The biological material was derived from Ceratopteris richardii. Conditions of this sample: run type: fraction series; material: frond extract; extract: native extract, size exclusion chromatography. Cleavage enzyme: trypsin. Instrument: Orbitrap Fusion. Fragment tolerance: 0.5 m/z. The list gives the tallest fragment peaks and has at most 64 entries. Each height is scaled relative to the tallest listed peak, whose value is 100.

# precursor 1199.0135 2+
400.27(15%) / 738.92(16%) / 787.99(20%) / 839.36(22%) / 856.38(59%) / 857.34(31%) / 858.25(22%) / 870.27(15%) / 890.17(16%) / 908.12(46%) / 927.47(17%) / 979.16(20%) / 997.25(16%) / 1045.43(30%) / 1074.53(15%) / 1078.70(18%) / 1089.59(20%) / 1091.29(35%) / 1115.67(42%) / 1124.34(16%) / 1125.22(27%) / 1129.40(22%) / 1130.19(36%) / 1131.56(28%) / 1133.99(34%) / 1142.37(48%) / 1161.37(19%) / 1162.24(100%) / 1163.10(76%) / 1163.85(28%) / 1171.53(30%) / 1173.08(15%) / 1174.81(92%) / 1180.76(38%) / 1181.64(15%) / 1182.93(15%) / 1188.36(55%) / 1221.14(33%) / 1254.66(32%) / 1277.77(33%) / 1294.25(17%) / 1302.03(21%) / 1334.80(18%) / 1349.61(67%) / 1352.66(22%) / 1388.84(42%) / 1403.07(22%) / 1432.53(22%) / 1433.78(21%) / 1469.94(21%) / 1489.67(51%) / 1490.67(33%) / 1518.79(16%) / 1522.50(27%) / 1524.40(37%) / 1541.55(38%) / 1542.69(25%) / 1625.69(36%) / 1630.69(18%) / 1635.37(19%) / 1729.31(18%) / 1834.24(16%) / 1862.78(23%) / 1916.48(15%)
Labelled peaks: 856.38 (y7), 1188.36 (y11), 1489.67 (y14), 1541.55 (b15), 1490.67 (y14 M+1), 857.34 (y7 M+1), 1171.53 (y11-NH3), 1131.56 (y10), 1542.69 (b15 M+1), 1862.78 (y17), 839.36 (y7-NH3), 1432.53 (y13), 927.47 (y8), 890.17 (b8-H2O), 1074.53 (y9)
Best hit: YGQDAC[Carbamidomethyl]NVGDEGGFAPNIQDNR - strong
Modifications: carbamidomethylation on C6 | Chemical formula: C98H145N31O38S | Intensity explained: 24% | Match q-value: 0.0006 | Species: Ceratopteris richardii | Observed mass: 2396.012 Da | Residues whose order the peaks leave open: Y1-A5, C6-V8, D10-E11, P16-R22